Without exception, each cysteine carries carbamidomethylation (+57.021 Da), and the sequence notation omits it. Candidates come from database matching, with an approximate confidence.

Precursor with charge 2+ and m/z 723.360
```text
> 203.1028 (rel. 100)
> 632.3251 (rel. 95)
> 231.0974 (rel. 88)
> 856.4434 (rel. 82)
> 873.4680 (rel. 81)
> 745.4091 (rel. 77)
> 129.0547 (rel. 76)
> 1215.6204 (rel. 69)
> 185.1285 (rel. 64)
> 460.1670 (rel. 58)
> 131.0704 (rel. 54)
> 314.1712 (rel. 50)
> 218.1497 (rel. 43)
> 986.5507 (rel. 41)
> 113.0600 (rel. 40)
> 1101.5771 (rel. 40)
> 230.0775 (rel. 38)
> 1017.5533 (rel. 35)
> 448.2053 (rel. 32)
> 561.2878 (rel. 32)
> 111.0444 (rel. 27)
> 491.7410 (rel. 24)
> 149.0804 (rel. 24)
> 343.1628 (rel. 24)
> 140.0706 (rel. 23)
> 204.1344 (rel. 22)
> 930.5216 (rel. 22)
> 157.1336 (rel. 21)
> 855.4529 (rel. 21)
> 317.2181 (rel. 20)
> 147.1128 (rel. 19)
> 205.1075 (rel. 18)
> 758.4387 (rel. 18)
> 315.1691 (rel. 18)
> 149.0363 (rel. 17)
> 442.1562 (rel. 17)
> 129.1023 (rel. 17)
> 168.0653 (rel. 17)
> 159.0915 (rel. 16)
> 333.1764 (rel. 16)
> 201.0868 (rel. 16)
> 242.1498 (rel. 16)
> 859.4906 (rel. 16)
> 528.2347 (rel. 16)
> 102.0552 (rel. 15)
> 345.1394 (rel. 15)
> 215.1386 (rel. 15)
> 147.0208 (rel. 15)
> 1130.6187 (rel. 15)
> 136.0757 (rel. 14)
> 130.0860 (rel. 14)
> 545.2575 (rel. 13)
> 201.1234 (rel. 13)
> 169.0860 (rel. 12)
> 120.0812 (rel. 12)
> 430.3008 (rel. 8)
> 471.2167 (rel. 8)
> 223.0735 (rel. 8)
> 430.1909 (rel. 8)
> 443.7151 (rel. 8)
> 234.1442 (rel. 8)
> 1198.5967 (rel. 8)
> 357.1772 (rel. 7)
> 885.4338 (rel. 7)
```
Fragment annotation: 147.1128 y1 +K; 218.1497 y2 +A; 333.1764 y3 +D; 448.2053 y4 +D; 561.2878 y5 +L; 632.3251 y6 +A; 745.4091 y7 +I; 873.4680 y8 +Q; 986.5507 y9 +I; 1101.5771 y10 +D; 1215.6204 y11 +N; 231.0974 b2 +TE; 345.1394 b3 +N; 460.1670 b4 +D; 885.4338 b8; 129.1023 y1-H2O; 130.0860 y1-NH3; 201.1234 y2-NH3; 315.1691 y3-H2O; 430.1909 y4-H2O; 855.4529 y8-H2O; 856.4434 y8-NH3; 1198.5967 y11-NH3; 442.1562 b4-H2O; 203.1028 a2; 157.1336 int. IA-CO; 185.1285 int. IA; 230.0775 int. ND; 242.1498 int. IQ; 343.1628 int. NDI; 357.1772 int. DIQ; 471.2167 int. NDIQ; 102.0552 Imm-E
Candidate: TENDIQIALDDAK
Chance of being right: 99%
Next best: none found
Mods: none | Molecular formula: C60H100N16O25 | Explained intensity: 64% | Backbone bonds with an ion: 11 of 12 | Protein match: Apolipoprotein B-100 (APOB, P04114) | Position in protein: 2152-2164

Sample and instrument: The sample comes from Homo sapiens. The sample: material: high density lipoprotein (HDL) particles; clinical group: chronic heart failure, NYHA class IIIb; fraction: SCX salt step 2 mM; method: 2D SCX/RP LC-MS/MS, Q Exactive. Fragmentation was carried out by HCD.